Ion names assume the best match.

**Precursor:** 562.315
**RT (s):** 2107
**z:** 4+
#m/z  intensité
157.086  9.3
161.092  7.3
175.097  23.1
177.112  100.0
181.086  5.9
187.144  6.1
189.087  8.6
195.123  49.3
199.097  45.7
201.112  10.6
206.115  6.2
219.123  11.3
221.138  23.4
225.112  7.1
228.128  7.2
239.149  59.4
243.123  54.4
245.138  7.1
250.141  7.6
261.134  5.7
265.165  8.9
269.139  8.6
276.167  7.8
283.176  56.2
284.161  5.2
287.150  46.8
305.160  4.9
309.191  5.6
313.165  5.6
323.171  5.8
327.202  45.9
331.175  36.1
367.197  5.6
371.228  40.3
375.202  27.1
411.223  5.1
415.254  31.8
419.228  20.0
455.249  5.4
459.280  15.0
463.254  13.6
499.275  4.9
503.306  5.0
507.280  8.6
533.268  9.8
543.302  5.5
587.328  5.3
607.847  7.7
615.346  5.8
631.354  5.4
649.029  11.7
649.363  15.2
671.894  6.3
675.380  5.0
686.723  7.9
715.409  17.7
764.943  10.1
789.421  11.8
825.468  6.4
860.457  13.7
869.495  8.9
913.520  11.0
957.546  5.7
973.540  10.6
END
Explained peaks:
- a2, 161.092
- b2, 189.087
- y2, 276.167
- b3-H2O, 284.161
- y5, 533.268
- y13++, 607.847
- y19+++, 615.346
- y20+++, 649.029
- y20+++ M+1, 649.363
- y14++, 671.894
- y21+++, 686.723
- y15++, 715.409
- y16++, 764.943
- y8, 789.421
- y9, 860.457
- y10, 973.540
Putative peptide: STLTDSLVSKAGIIAGAKAGETR
Confidence: good, 90%
Formula: C95H168N28O34 | Calculated mass: 2245.2278 Da | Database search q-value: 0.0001 | Source protein: Eukaryotic translation elongation factor 2 (eEF2, P13060) | Organism: Drosophila melanogaster | Precursor neutral mass: 2245.231 Da

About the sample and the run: In terms of species, the sample is from Drosophila melanogaster. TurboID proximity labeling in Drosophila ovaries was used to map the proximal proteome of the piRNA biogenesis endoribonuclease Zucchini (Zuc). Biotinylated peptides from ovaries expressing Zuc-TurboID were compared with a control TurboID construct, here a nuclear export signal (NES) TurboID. Recorded for this sample: material: ovary; genotype: transgenic Zucchini-TurboID; treatment: bait: Zucchini-TurboID; extract: streptavidin-enriched biotinylated peptides. Protease: trypsin. The peptide ions were fragmented by HCD; the mass spectrometer was Orbitrap Eclipse.